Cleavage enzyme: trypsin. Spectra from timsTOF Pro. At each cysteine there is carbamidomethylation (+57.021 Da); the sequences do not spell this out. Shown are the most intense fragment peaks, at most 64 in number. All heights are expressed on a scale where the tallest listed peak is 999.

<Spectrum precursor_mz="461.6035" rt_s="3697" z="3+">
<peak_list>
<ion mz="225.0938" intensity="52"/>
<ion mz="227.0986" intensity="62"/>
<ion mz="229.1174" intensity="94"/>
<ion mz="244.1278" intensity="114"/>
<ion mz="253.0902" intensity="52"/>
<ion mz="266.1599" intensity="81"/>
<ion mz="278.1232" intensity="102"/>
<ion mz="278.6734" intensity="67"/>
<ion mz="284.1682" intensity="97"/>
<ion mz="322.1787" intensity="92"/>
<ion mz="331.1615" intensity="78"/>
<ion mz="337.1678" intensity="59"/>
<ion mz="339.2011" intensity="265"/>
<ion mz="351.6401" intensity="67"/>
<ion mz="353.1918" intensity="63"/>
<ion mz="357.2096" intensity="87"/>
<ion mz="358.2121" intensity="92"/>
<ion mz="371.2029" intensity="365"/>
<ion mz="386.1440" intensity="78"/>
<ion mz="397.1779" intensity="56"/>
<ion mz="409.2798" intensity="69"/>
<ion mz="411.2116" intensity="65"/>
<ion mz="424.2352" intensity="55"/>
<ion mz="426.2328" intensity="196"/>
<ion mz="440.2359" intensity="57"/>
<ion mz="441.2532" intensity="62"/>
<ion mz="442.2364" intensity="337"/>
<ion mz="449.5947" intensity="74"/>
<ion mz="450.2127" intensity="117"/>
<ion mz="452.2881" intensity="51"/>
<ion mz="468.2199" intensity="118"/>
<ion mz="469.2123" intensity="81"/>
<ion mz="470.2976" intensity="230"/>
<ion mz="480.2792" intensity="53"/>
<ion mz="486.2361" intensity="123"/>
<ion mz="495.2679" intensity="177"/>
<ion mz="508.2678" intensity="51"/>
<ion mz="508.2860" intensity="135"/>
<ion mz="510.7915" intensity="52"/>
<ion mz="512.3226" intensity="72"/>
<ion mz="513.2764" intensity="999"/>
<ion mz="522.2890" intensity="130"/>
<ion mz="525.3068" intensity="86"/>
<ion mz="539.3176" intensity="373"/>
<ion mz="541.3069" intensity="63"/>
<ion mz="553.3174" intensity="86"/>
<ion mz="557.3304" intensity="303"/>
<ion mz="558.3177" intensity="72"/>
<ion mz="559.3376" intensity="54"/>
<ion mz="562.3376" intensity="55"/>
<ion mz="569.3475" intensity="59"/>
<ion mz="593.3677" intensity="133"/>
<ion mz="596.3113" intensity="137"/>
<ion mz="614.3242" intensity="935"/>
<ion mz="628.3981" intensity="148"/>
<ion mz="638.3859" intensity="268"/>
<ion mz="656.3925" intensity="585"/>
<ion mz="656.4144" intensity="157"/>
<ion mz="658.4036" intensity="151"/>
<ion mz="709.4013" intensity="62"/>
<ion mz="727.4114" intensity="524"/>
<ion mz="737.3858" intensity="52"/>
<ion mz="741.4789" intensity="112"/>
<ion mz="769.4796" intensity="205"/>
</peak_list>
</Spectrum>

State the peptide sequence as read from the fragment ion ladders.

Precursor at m/z 461.6035 and 3+, hence neutral mass 1381.789 Da.

Beginning at water plus a proton (19.018), read the y ions from the C-terminus:
y2 284.1682: +265.1504 = a gap that fits H + K (order open)
y3 371.2029: +87.0347 = S
y4 442.2364: +71.0335 = A
y5 513.2764: +71.0400 = A
y6 614.3242: +101.0478 = T
y7 727.4114: +113.0872 = L/I
Difference between MH+ and the last y ion: 655.38 = a gap, not read here

b-ion ladder, read starting at the N-terminus, from a single proton (1.007):
b2 244.1278: +243.1205 = a gap that fits D + K, or G + W, or R + S (order open)
b3 357.2096: +113.0818 = L/I
b4 470.2976: +113.0880 = L/I
b5 557.3304: +87.0328 = S
b6 656.3925: +99.0621 = V
b7 769.4796: +113.0871 = L/I

The steps fix [gap 243.1205]LLSVLTAAS[gap 265.1504], where a mass stands for residues that they leave open. Any L could be I.

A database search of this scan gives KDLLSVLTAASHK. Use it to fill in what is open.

- KD: calculated 243.122, observed 243.1205
- HK: calculated 265.154, observed 265.1504
Peptide mass: 1381.793 Da (calculated).

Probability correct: 99%
Interpreted peaks:
284.1682  y2
371.2029  y3
442.2364  y4
513.2764  y5
614.3242  y6
727.4114  y7
244.1278  b2
357.2096  b3
470.2976  b4
557.3304  b5
656.3925  b6
769.4796  b7
266.1599  y2-H2O
353.1918  y3-H2O
424.2352  y4-H2O
495.2679  y5-H2O
596.3113  y6-H2O
709.4013  y7-H2O
227.0986  b2-NH3
339.2011  b3-H2O
452.2881  b4-H2O
539.3176  b5-H2O
638.3859  b6-H2O
541.3069  b11-H2O^2
628.3981  a6
229.1174  int. DL
331.1615  int. TAAS